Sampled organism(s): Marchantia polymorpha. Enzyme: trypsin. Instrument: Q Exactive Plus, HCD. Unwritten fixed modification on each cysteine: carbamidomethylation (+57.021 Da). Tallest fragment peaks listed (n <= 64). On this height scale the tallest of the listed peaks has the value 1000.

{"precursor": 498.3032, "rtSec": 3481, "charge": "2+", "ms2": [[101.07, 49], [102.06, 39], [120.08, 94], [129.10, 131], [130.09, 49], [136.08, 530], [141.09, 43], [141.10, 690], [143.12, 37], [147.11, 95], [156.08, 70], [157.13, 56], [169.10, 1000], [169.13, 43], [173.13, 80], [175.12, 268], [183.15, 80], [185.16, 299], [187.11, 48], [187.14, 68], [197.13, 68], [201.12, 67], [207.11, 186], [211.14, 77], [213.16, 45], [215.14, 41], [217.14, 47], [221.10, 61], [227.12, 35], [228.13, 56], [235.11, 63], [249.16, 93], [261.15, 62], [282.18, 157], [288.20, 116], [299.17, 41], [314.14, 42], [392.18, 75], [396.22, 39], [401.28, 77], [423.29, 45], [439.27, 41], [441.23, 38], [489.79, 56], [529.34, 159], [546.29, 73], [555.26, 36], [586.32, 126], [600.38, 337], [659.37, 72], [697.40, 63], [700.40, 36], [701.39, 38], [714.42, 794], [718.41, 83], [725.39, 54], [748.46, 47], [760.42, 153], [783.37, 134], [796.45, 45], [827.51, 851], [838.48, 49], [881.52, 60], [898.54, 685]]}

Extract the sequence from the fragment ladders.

The precursor's neutral mass is 994.592 Da, given m/z 498.3032 and charge 2+.

y series, read from the C-terminus, beginning at water plus a proton (19.018):
y1 175.12: +156.10 = R
y2 288.20: +113.08 = L/I
y3 401.28: +113.08 = L/I
y4 529.34: +128.06 = Q
y5 600.38: +71.04 = A
y6 714.42: +114.04 = N
y7 827.51: +113.09 = L/I
y8 898.54: +71.03 = A
Difference between MH+ and the last y ion: 97.06 = P

Starting from a proton (1.007), the b series reads from the N-terminus:
b2 169.10: +168.09 = possibly A + P (order not shown)
b3 282.18: +113.08 = L/I
b4 396.22: +114.04 = N

It matches PALNAQILR, which is 994.592 Da by calculation. The masses do not tell L from I, so that choice is not read from the ladders.

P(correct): 99%
Ions assigned: 175.12 = y1 | 288.20 = y2 | 401.28 = y3 | 529.34 = y4 | 600.38 = y5 | 714.42 = y6 | 827.51 = y7 | 898.54 = y8 | 169.10 = b2 | 282.18 = b3 | 396.22 = b4 | 697.40 = y6-17 | 881.52 = y8-17 | 141.10 = a2 | 489.79 = precursor-17(2+) | 228.13 = int(LN) | 299.17 = int(ALN) | 314.14 = int(NAQ) | 101.07 = imm(Q)